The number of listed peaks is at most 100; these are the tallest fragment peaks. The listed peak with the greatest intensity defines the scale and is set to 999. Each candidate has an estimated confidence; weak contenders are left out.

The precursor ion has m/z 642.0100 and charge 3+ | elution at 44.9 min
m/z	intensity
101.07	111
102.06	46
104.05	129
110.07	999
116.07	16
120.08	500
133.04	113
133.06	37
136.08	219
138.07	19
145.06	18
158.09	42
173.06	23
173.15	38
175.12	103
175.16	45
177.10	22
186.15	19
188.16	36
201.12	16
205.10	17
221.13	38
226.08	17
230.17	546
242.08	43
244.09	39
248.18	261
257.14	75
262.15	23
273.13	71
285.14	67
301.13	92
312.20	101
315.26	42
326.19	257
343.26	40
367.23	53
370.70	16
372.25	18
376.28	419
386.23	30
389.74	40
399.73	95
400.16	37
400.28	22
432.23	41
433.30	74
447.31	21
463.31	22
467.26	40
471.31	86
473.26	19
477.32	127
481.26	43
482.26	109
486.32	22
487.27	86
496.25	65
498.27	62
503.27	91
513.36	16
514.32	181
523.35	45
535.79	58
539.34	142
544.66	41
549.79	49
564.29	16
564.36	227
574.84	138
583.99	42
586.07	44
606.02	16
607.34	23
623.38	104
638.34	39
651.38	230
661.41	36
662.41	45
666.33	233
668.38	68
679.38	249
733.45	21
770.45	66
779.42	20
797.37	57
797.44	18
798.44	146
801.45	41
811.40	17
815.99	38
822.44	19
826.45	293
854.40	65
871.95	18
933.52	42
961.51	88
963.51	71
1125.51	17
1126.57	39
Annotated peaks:
376.28  y1 +K[+229.1629]
477.32  y2 +T
564.36  y3 +S
679.38  y4 +D
826.45  y5 +F
963.51  y6 +H
482.26  y6++
1126.57  y7 +Y
343.26  b1 +[+229.1629]-I
400.28  b2 +G
514.32  b3 +N
651.38  b4 +H
326.19  b4++
798.44  b5 +F
399.73  b5++
961.51  b6 +Y
481.26  b6++
549.79  b7++ +H
473.26  y6-H2O++
315.26  a1
486.32  a3
623.38  a4
770.45  a5
933.52  a6
257.14  HF-CO internal
273.13  YH-CO internal
285.14  HF internal
301.13  YH internal
400.16  HFD internal
110.07  immonium H
120.08  immonium F
136.08  immonium Y
230.17  tag ion
Shortlist:
* [+229.1629]-IGNHFYHFDSTK[+229.1629] 0.99
Modified residues: a TMT 6/10/11-plex tag on the N-terminus and a TMT 6/10/11-plex tag on K12
Chemical formula: C84[13C]8H132N20[15N]2O23
Calculated mass: 1923.0045 Da
Precursor error: +1.9 ppm
Bonds covered: 11 of 11
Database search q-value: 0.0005
Precursor neutral mass: 1923.008 Da
Peptide ends: one end was not made by the enzyme

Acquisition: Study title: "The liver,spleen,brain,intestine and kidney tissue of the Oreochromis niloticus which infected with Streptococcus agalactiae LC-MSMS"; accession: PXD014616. This one is from Oreochromis niloticus niloticus. Sample details: fraction: 5. Cleavage enzyme: trypsin. Recorded with HCD fragmentation (instrument: Q Exactive).